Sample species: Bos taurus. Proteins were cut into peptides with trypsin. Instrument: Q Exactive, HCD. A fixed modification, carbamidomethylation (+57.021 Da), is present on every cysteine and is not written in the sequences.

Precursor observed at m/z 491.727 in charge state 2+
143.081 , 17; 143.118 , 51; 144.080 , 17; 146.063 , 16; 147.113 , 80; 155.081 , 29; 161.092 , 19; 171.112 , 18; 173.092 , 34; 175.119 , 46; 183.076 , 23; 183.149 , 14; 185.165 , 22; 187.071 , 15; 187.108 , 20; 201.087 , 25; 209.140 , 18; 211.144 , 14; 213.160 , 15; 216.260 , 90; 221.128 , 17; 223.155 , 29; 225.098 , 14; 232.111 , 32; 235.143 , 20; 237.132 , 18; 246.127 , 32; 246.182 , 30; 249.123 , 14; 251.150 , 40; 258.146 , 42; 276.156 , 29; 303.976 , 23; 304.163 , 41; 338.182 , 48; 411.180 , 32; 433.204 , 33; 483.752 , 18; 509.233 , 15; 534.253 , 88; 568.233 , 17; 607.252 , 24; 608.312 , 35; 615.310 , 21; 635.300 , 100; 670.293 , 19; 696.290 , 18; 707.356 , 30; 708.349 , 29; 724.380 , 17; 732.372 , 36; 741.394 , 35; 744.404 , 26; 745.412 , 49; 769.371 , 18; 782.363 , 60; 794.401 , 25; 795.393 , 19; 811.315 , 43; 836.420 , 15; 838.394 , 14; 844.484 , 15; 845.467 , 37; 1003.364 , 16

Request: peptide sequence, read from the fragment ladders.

The precursor has m/z 491.727 and charge 2+, which gives a neutral mass of 981.439 Da.

Reading the y ions from the C-terminus, with water plus a proton (19.018) as the start:
y1 175.119: +156.101 = R
y2 304.163: +129.044 = E
y3 433.204: +129.041 = E
y4 534.253: +101.049 = T
y5 635.300: +101.047 = T
y6 782.363: +147.063 = F
Last y ion to MH+: 200.08 = perhaps A + E (order unknown)

From these steps alone: [200.08]FTTEER.

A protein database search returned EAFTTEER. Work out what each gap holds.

- EA: calculated 200.080, observed 200.08
Total: 981.440 Da calculated, 981.439 Da from the precursor.

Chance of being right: 0.99
Peak labels: 175.119 is y(1), 304.163 is y(2), 433.204 is y(3), 534.253 is y(4), 635.300 is y(5), 782.363 is y(6), 201.087 is b(2), 183.076 is b(2)-H2O, 173.092 is a(2)